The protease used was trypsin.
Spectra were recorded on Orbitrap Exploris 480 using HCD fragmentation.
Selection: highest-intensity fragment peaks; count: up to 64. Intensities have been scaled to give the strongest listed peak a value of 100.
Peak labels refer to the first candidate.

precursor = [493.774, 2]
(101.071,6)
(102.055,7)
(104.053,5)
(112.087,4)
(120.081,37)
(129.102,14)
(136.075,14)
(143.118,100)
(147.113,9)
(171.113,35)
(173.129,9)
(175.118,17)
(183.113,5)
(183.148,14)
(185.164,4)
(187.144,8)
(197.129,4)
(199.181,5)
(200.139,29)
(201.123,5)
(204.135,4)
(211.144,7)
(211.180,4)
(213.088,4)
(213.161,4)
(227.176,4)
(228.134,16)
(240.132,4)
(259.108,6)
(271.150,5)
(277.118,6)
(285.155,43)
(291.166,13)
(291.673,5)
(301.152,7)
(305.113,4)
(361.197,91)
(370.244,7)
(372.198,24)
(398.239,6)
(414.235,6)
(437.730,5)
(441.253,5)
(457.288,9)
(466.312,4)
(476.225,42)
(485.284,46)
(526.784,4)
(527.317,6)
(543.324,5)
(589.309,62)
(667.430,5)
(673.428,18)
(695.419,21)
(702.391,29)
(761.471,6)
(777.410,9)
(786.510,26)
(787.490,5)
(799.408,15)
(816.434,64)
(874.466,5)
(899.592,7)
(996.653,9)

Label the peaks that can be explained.
- imm(R-NH3), 112.09
- a2, 143.12
- b2, 171.11
- y1, 175.12
- int. LI-CO, 199.18
- int. LN-CO, 200.14
- int. LI, 227.18
- int. LN, 228.13
- b3, 285.16
- y2, 361.20
- a4, 370.24
- b4, 398.24
- y3, 476.23
- y4, 589.31
- y5, 702.39
- y6-NH3, 799.41
- y6, 816.43

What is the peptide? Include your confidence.
GLNLIDWR
ID confidence: 99%
Further peaks fit a co-eluting peptide: RNTIPILSNVLLK, 3+, precursor 494.31. Ions: y1 147.11, b2 271.15, b3 372.20, b4 485.28, b6 695.42, y7 786.51, y8 899.59